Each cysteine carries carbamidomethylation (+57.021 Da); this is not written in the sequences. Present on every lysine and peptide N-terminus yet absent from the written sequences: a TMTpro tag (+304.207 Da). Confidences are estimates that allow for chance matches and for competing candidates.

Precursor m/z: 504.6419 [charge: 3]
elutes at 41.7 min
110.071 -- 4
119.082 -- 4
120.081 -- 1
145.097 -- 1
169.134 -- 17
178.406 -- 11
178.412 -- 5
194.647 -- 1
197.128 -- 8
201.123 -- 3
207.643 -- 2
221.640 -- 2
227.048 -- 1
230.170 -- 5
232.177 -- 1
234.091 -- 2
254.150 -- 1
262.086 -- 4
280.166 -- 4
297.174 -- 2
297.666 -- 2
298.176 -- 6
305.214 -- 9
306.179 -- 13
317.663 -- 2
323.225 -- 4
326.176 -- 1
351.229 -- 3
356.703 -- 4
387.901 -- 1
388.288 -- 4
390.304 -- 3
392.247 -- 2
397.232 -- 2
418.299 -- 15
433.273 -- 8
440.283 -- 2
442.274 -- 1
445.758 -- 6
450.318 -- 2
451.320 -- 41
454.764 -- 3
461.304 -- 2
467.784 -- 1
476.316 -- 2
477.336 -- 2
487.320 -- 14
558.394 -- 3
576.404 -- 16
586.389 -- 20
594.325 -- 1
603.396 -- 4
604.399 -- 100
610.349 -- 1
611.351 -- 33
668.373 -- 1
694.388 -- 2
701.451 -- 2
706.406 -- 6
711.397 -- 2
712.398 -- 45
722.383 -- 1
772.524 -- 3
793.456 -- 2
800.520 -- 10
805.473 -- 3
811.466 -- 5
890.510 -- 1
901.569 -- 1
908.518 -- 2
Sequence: LSVPVTCK
Confidence: almost certain
Other contenders: none close
PTMs: only the fixed ones
Monoisotopic mass: 1510.9038 Da
Precursor error: +0.0 ppm
Intensity explained: 80%
Protein: tRNA-dihydrouridine(16/17) synthase [NAD(P)(+)]-like (DUS1L, Q6P1R4)
Organism: Homo sapiens
Matched peaks: 451.320 (y1); 611.351 (y2); 306.179 (y2^2); 712.398 (y3); 356.703 (y3^2); 811.466 (y4); 908.518 (y5); 454.764 (y5^2); 418.299 (b1); 604.399 (b3); 701.451 (b4); 800.520 (b5); 901.569 (b6); 594.325 (y2-17); 297.666 (y2-17^2); 694.388 (y3-18); 793.456 (y4-18); 397.232 (y4-18^2); 890.510 (y5-18); 445.758 (y5-18^2); 487.320 (b2-18); 586.389 (b3-18); 390.304 (a1); 477.336 (a2); 576.404 (a3); 772.524 (a5); 169.134 (internal VP-28); 197.128 (internal VP); 201.123 (internal VT); 234.091 (internal TC-28); 262.086 (internal TC); 280.166 (internal PVT-18); 298.176 (internal PVT); 305.214 (whole tag)

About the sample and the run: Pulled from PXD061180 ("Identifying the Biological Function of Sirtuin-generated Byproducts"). The sample derives from Homo sapiens. Protease for the digest: trypsin. Spectra were recorded on Orbitrap Fusion Lumos using HCD fragmentation.